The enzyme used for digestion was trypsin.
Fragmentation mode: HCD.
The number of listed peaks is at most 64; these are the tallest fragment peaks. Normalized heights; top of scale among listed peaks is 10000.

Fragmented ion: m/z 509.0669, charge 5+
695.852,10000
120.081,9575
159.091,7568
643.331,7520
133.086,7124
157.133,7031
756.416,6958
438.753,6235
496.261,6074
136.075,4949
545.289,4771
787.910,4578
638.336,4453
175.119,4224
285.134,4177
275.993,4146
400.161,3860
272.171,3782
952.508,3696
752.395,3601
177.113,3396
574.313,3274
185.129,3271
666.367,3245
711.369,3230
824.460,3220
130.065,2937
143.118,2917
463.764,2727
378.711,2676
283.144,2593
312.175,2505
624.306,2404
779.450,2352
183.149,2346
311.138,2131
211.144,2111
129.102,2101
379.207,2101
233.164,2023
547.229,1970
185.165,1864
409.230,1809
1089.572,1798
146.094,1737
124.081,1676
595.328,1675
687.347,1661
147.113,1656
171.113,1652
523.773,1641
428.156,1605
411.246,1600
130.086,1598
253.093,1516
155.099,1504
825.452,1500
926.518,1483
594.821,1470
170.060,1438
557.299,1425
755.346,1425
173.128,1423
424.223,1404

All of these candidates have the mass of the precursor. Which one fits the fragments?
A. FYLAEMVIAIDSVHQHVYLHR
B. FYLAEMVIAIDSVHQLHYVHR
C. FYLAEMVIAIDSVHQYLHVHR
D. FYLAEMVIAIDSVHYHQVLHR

FYLAEMVIAIDSVHQLHYVHR, candidate B.

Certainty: 99%
Peaks accounted for: 175.119 is y1 | 312.175 is y2 | 411.246 is y3 | 574.313 is y4 | 711.369 is y5 | 824.460 is y6 | 952.508 is y7 | 1089.572 is y8 | 545.289 is y8++ | 594.821 is y9++ | 638.336 is y10++ | 695.852 is y11++ | 752.395 is y12++ | 787.910 is y13++ | 311.138 is b2 | 424.223 is b3 | 624.306 is b5 | 755.346 is b6 | 687.347 is y11-NH3++ | 283.144 is a2 | 379.207 is int(HQL) | 120.081 is imm. F | 136.075 is imm. Y | 595.328 is y9++ isotope